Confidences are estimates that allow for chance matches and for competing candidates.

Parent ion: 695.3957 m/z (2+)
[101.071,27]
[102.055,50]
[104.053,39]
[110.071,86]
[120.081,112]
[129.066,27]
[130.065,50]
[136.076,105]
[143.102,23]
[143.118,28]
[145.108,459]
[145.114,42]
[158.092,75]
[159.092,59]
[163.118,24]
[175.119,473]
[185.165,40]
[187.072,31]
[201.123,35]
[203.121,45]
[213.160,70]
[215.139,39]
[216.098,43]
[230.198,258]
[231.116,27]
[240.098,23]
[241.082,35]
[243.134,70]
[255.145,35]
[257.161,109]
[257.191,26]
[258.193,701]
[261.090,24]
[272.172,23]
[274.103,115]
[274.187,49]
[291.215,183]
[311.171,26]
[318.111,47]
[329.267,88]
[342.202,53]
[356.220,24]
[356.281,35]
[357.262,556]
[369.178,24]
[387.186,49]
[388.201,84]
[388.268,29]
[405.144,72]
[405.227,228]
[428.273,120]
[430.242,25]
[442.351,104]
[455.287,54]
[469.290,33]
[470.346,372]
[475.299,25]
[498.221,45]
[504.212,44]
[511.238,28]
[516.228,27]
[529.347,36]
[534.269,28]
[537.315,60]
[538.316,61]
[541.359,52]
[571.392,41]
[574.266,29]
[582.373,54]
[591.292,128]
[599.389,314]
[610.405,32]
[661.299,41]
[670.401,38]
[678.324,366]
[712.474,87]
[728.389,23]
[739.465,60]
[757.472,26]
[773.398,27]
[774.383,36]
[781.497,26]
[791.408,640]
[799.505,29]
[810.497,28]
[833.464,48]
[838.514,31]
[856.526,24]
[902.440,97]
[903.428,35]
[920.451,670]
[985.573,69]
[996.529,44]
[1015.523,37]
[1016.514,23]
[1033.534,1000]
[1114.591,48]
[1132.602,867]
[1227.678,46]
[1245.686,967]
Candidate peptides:
1. [iTRAQ4plex]-LVLELSGEMVR, 99%
Chemical formula: C58[13C]3H108N15[15N]O18S; Calculated mass: 1388.7819 Da; Intensity explained: 75%; Cleavages seen: 10 of 10; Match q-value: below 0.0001; Source protein: NADH dehydrogenase [ubiquinone] iron-sulfur protein 2, mitochondrial (Ndufs2, Q91WD5); Stretches of unproven order: none
Annotated peaks: y9 (1033.53), y10 (1132.60), b1 (258.19), y8 (920.45), y7 (791.41), b2 (357.26), y1 (175.12), whole tag (145.11), b3 (470.35), y6 (678.32), b4 (599.39), a1 (230.20), y3 (405.23), y5 (591.29), SGE internal (274.10), y2-NH3 (257.16), a3 (442.35), y8-H2O (902.44), a2 (329.27), b5 (712.47), y3-NH3 (388.20), y1-NH3 (158.09), SGEM internal (405.14), VL internal (213.16), LE internal (243.13), b8 (985.57), VLEL internal (455.29), VLE internal (342.20), imm. E (102.06), ELSG internal (387.19), y2 (274.19), y10-H2O (1114.59), GEM internal (318.11), MV-CO internal (203.12), a4 (571.39), y6-NH3 (661.30), VL-CO internal (185.17), imm. M (104.05), LE-CO internal (215.14), y9-H2O (1015.52), y7-NH3 (774.38), LS internal (201.12), y8-NH3 (903.43), GE internal (187.07), b7-H2O (838.51), y5-NH3 (574.27), b6 (799.51), y4 (534.27), y7-H2O (773.40), MV internal (231.12), b6-H2O (781.50), b7 (856.53), EM internal (261.09), LEL internal (356.22), y9-NH3 (1016.51)

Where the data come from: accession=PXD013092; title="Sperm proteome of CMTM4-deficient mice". The sample was prepared from Mus musculus. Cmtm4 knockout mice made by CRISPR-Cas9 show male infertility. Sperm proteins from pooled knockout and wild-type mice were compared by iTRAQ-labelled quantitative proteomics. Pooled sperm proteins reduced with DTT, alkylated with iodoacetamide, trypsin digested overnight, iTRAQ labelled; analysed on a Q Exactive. Conditions of this sample: material: sperm; itraq mix: Cmtm4 knockout and wild type. Protease used: trypsin. Instrument for these spectra: Q Exactive.